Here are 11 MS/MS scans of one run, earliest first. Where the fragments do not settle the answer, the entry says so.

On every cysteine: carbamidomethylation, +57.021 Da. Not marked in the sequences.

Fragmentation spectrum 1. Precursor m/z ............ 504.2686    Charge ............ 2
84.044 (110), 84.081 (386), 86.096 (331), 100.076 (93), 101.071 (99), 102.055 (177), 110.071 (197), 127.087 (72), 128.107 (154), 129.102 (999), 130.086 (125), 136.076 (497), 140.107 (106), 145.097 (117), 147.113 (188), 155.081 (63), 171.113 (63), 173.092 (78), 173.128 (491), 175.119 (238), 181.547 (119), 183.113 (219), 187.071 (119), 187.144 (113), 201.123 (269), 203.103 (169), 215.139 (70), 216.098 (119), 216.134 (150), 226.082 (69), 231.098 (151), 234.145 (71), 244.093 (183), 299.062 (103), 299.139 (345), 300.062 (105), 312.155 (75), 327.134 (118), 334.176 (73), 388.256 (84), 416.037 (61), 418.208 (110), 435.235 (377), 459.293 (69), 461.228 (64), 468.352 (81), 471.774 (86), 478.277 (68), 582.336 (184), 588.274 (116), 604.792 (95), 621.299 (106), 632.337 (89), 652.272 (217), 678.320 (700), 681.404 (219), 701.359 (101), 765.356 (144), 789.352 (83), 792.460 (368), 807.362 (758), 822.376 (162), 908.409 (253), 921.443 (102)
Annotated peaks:
* 147.113 = y1
* 388.256 = y3
* 582.336 = y5
* 681.404 = y6
* 327.134 = b2
* 129.102 = y1-H2O
* 130.086 = y1-NH3
* 299.139 = a2
* 84.081 = imm(K-NH3)
* 110.071 = imm(H)
* 136.076 = imm(Y)
Proposed sequence: YYVGHK[Propionyl]GK [likely]

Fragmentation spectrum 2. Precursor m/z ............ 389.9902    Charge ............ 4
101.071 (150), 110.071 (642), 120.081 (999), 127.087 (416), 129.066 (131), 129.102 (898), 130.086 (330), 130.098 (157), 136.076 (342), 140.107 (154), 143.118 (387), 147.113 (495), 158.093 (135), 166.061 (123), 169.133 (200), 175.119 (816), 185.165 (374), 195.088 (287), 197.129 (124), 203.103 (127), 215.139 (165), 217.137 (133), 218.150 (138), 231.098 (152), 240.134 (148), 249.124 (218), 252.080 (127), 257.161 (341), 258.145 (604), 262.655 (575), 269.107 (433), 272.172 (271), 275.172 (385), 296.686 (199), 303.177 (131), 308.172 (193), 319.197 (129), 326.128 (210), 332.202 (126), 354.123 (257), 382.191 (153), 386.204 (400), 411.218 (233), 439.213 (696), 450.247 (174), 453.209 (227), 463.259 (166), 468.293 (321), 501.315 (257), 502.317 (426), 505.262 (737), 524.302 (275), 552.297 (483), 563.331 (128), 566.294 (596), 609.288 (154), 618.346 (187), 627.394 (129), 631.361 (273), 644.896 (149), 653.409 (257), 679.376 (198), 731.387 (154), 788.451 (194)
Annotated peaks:
* 175.119 = y1
* 272.172 = y2
* 627.394 = y5
* 653.409 = y10 2+
* 468.293 = y11 3+
* 158.093 = y1-NH3
* 644.896 = y10-NH3 2+
* 308.172 = b6-H2O 2+
* 127.087 = a2
* 101.071 = imm(Q)
Proposed sequence: GPPQRPK[Propionyl]LNLKPR [long shot]

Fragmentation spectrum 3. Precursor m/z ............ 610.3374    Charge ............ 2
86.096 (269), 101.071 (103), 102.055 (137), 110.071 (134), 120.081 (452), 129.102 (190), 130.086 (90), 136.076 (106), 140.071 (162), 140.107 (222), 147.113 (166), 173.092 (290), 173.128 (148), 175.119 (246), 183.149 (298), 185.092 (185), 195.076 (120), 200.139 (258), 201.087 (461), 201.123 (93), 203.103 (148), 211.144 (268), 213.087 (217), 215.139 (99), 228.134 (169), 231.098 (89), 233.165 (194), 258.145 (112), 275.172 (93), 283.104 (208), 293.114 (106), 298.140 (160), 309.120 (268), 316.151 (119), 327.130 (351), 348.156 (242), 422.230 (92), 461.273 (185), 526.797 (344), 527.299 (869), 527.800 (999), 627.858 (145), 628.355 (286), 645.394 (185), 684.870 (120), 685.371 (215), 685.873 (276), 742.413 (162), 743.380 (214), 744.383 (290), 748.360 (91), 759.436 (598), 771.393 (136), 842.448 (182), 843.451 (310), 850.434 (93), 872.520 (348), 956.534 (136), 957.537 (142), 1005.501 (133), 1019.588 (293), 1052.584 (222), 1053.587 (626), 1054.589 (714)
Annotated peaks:
* 147.113 = y1
* 275.172 = y2
* 461.273 = y4
* 645.394 = y5
* 759.436 = y6
* 872.520 = y7
* 1019.588 = y8
* 201.087 = b2
* 348.156 = b3
* 129.102 = y1-H2O
* 130.086 = y1-NH3
* 258.145 = y2-NH3
* 742.413 = y6-NH3
* 173.092 = a2
* 86.096 = imm(L/I)
* 101.071 = imm(Q)
* 102.055 = imm(E)
* 120.081 = imm(F)
Proposed sequence: AEFLNK[Propionyl]SVQK [very likely]
PTMs: propionylation on K6; Theoretical neutral mass: 1218.6608 Da; Precursor mass error: -0.5 ppm; Matched intensity: 28%; Organism: Homo sapiens; Stretches of unproven order: A1-E2, S7-V8

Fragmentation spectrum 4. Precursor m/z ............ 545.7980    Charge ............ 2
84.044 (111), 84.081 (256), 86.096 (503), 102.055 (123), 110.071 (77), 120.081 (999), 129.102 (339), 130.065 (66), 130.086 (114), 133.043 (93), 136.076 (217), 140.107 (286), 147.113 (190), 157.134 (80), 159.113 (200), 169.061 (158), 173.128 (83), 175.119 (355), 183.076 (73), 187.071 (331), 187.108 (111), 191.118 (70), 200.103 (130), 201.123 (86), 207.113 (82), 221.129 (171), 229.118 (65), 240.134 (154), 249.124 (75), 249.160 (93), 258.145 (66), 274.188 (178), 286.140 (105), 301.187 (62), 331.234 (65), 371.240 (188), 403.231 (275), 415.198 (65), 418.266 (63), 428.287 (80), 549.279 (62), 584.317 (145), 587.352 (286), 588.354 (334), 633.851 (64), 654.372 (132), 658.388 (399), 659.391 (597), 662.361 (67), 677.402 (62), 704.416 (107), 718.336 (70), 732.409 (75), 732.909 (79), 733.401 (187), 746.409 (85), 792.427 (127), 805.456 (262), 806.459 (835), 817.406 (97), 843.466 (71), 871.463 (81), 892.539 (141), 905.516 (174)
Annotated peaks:
* 175.119 = y1
* 274.188 = y2
* 403.231 = y3
* 587.352 = y4
* 658.388 = y5
* 805.456 = y6
* 187.071 = b2
* 286.140 = b3
* 817.406 = b7
* 169.061 = b2-H2O
* 415.198 = b4-H2O
* 102.055 = a1
* 258.145 = a3
* 84.044 = imm(E-H2O)
* 120.081 = imm(F)
Proposed sequence: EGVFAK[Propionyl]EVR [very likely]
PTMs: propionylation on K6; Theoretical neutral mass: 1089.5819 Da; Precursor mass error: -0.4 ppm; Matched intensity: 33%; Organism: Homo sapiens; Stretches of unproven order: E1-G2

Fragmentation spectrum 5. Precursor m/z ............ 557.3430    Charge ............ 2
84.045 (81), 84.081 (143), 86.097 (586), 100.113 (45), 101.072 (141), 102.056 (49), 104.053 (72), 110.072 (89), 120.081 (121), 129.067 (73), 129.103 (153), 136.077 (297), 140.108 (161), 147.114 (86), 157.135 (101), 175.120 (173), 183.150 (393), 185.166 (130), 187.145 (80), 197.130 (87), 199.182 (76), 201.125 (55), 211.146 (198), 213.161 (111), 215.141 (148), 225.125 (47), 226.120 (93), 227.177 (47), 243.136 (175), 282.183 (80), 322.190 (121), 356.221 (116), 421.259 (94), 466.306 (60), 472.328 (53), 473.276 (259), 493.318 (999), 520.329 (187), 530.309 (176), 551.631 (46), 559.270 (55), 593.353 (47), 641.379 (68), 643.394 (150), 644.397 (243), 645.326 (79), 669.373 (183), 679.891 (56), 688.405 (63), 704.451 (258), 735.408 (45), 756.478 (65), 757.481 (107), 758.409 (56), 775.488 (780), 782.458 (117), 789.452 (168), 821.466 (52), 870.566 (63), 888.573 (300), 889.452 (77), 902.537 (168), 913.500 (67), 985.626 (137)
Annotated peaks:
* 175.120 = y1
* 322.190 = y2
* 421.259 = y3
* 520.329 = y4
* 704.451 = y5
* 775.488 = y6
* 888.573 = y7
* 985.626 = y8
* 493.318 = y8 2+
* 129.067 = b2
* 226.120 = b3
* 101.072 = a2
* 183.150 = PL-CO internal
* 211.146 = PL internal
* 282.183 = APL internal
* 466.306 = PLAK[Propionyl] internal
* 86.097 = imm(L/I)
* 120.081 = imm(F)
Proposed sequence: GAPLAK[Propionyl]VVFR [very likely]
PTMs: propionylation on K6; Theoretical neutral mass: 1112.6706 Da; Precursor mass error: +0.7 ppm; Matched intensity: 50%; Organism: Homo sapiens; Stretches of unproven order: G1-A2

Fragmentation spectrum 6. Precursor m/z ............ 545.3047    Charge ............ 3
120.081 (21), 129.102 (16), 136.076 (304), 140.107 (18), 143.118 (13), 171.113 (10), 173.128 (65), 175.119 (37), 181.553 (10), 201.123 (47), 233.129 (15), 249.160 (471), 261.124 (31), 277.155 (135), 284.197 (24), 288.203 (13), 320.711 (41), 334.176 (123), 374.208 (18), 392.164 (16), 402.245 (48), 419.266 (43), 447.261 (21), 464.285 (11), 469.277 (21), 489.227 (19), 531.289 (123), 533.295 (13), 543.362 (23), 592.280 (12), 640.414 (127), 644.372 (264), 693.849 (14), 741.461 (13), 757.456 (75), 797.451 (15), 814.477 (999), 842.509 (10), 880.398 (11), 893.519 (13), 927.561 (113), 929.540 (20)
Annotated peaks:
* 175.119 = y1
* 288.203 = y2
* 543.362 = y4
* 640.414 = y5
* 320.711 = y5 2+
* 741.461 = y6
* 842.509 = y7
* 929.540 = y8
* 201.123 = b2
* 592.280 = b5
* 173.128 = a2
* 374.208 = PYI internal
* 392.164 = MPY internal
* 136.076 = imm(Y)
Proposed sequence: TVMPYISTTPAK[Propionyl]LR [likely]

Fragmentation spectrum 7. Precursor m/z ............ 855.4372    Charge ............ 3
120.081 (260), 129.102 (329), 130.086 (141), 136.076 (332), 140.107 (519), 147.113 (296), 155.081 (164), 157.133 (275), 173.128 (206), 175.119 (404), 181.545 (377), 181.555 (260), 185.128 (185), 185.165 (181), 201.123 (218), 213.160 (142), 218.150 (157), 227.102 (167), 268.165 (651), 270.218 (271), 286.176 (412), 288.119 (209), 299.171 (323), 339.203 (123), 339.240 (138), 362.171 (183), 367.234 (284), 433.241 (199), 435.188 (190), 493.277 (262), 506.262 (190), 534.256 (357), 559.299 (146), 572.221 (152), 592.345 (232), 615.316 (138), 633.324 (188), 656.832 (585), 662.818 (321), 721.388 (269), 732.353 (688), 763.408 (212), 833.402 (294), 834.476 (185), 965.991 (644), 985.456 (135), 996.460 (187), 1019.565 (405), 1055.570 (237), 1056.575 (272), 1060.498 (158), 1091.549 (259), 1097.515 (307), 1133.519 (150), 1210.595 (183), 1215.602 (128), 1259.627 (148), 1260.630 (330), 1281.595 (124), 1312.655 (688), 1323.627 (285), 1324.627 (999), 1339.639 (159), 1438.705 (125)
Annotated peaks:
* 147.113 = y1
* 433.241 = y4
* 732.353 = y7
* 833.402 = y8
* 996.460 = y9
* 1097.515 = y10
* 1210.595 = y11
* 1339.639 = y12
* 1438.705 = y13
* 965.991 = y18 2+
* 288.119 = b3
* 435.188 = b4
* 534.256 = b5
* 633.324 = b6
* 129.102 = y1-H2O
* 130.086 = y1-NH3
* 155.081 = b2-H2O
* 615.316 = b6-H2O
* 506.262 = a5
* 339.203 = PGK[Propionyl] internal
* 362.171 = DFV internal
* 493.277 = PGPGK[Propionyl] internal
* 592.345 = PGPGK[Propionyl]V internal
* 120.081 = imm(F)
* 136.076 = imm(Y)
Proposed sequence: ATDFVVPGPGK[Propionyl]VEITYTPSDGTQK isolated at M+1 [very likely]
PTMs: propionylation on K11; Theoretical neutral mass: 2562.2853 Da; Matched intensity: 36%; Organism: Homo sapiens; Stretches of unproven order: A1-D3, P7-K11, P18-D20, G21-Q23

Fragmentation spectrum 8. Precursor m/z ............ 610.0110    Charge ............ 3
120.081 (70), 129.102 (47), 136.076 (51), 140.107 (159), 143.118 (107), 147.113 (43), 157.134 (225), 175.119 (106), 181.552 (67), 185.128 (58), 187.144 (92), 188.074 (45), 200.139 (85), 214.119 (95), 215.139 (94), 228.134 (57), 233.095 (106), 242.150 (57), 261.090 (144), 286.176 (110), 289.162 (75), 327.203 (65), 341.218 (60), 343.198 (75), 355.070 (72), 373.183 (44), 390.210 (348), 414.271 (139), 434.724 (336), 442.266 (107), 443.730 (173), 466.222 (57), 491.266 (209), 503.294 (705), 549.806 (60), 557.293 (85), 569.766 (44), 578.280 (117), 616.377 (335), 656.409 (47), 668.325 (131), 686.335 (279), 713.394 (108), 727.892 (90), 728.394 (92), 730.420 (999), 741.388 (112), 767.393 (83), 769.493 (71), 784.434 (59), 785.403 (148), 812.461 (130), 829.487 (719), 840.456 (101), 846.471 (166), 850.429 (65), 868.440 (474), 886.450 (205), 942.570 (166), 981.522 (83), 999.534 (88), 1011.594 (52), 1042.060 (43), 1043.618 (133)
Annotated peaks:
* 175.119 = y1
* 289.162 = y2
* 390.210 = y3
* 503.294 = y4
* 616.377 = y5
* 730.420 = y6
* 829.487 = y7
* 942.570 = y8
* 1043.618 = y9
* 286.176 = b2
* 343.198 = b3
* 442.266 = b4
* 557.293 = b5
* 686.335 = b6
* 785.403 = b7
* 886.450 = b8
* 443.730 = b8 2+
* 999.534 = b9
* 549.806 = b10 2+
* 373.183 = y3-NH3
* 713.394 = y6-NH3
* 812.461 = y7-NH3
* 668.325 = b6-H2O
* 767.393 = b7-H2O
* 868.440 = b8-H2O
* 434.724 = b8-H2O 2+
* 981.522 = b9-H2O
* 491.266 = b9-H2O 2+
* 414.271 = a4
* 187.144 = TI-CO internal
* 200.139 = NI-CO internal
* 214.119 = VN internal
* 215.139 = TI internal
* 228.134 = NI internal
* 242.150 = K[Propionyl]G internal
* 327.203 = IVN internal
* 341.218 = K[Propionyl]GV internal
Proposed sequence: TK[Propionyl]GVDEVTIVNILTNR [toss-up]

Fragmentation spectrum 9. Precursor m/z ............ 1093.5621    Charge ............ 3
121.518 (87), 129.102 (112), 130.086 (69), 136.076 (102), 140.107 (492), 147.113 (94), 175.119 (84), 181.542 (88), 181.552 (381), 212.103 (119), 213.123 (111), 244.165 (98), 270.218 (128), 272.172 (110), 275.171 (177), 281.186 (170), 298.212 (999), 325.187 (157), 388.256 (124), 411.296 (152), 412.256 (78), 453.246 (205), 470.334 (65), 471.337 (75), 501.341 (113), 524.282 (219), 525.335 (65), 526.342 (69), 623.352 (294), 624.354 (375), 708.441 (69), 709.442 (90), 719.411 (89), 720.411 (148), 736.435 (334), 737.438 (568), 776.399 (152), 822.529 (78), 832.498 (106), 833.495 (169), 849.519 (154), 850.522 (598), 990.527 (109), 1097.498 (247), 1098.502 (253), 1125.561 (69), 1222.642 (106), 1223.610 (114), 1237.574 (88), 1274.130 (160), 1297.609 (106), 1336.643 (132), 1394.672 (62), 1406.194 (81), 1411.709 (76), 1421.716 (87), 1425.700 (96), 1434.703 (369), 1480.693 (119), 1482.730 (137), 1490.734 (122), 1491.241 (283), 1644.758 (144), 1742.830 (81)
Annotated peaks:
* 147.113 = y1
* 275.171 = y3
* 388.256 = y4
* 501.341 = y5
* 776.399 = y7
* 990.527 = y9
* 1336.643 = y13
* 1480.693 = y15
* 1742.830 = y17
* 1223.610 = y24 2+
* 1274.130 = y25 2+
* 1406.194 = y27 2+
* 1434.703 = y28 2+
* 1491.241 = y29 2+
* 298.212 = b2
* 411.296 = b3
* 129.102 = y1-H2O
* 130.086 = y1-NH3
* 1425.700 = y28-H2O 2+
* 1482.730 = y29-NH3 2+
* 281.186 = b2-NH3
* 270.218 = a2
* 136.076 = imm(Y)
Proposed sequence: LK[Propionyl]IGTYTGPLQ[Deamidated]HGIVYSGGSSDTICDLLGAK [long shot]

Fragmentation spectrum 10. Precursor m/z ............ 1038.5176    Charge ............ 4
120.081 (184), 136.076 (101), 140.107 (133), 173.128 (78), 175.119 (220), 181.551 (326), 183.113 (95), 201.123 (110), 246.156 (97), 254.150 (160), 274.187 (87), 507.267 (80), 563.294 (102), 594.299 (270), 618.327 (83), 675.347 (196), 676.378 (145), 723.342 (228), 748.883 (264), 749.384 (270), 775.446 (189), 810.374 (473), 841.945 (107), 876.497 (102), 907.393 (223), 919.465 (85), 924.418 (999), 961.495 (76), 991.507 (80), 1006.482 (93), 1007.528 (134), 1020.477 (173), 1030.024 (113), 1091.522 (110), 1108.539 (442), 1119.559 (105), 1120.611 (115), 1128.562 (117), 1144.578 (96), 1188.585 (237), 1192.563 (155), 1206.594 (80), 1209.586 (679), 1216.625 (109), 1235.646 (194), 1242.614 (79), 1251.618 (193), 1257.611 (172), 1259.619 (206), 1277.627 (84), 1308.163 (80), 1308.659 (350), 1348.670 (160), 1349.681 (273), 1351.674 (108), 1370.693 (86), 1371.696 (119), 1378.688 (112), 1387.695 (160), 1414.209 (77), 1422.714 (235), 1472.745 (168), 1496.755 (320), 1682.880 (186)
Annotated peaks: nothing assigned
Proposed sequence: not identified

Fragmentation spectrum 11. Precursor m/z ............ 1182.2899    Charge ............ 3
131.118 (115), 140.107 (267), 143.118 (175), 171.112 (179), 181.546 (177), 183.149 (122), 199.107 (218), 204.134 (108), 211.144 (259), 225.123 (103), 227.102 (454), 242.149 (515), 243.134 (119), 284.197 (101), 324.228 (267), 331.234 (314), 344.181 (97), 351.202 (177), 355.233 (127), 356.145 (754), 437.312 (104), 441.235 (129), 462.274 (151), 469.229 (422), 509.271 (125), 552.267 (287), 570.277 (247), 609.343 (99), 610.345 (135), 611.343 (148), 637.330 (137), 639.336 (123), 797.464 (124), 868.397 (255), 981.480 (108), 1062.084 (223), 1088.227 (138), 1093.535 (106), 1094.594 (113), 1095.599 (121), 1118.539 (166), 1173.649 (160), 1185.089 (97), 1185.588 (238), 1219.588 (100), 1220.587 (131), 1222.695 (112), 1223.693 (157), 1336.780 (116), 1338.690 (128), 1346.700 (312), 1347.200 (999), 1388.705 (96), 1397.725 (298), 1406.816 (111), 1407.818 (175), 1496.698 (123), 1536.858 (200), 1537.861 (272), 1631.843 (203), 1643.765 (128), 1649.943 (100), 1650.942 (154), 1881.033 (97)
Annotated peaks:
* 204.134 = y2
* 351.202 = y3
* 509.271 = y5
* 637.330 = y7
* 868.397 = y9
* 981.480 = y10
* 1118.539 = y11
* 1219.588 = y12
* 1496.698 = y14
* 1643.765 = y15
* 1185.089 = y21 2+
* 1346.700 = y24 2+
* 171.112 = b2
* 284.197 = b3
* 639.336 = b6
* 1388.705 = y25-NH3 2+
* 143.118 = a2
* 611.343 = a6
* 1185.588 = y21 2+ 13C
* 1220.587 = y12 13C
Proposed sequence: GLLPEELTPLILATQK[Propionyl]QFNYTHICAGASAFGK [toss-up]

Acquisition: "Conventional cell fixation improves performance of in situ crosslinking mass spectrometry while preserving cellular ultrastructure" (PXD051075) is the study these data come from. Species in the dataset: Escherichia coli and Homo sapiens. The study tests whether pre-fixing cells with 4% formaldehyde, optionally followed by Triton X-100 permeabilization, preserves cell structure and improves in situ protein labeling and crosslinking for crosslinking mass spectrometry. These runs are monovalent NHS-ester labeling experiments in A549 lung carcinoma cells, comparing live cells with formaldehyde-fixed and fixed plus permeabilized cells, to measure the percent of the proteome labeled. Live, formaldehyde-fixed or fixed+permeabilized A549 cells labeled with 1 mM NHS ester for 30 min, Tris-quenched, formaldehyde reversed by boiling, SP3 cleanup, trypsin digest, C18 ZipTip; nanoLC C18 50 cm, Orbitrap Eclipse DDA stepped HCD. Conditions of this sample: strain: A549; material: cells; treatment: no fixation; dose: 1 mM labeling reagent; time: 30 min labeling; medium: Ham's F-12K with 10% FBS. The peptides result from digestion with trypsin. Which instrument and fragmentation? Orbitrap Eclipse and HCD.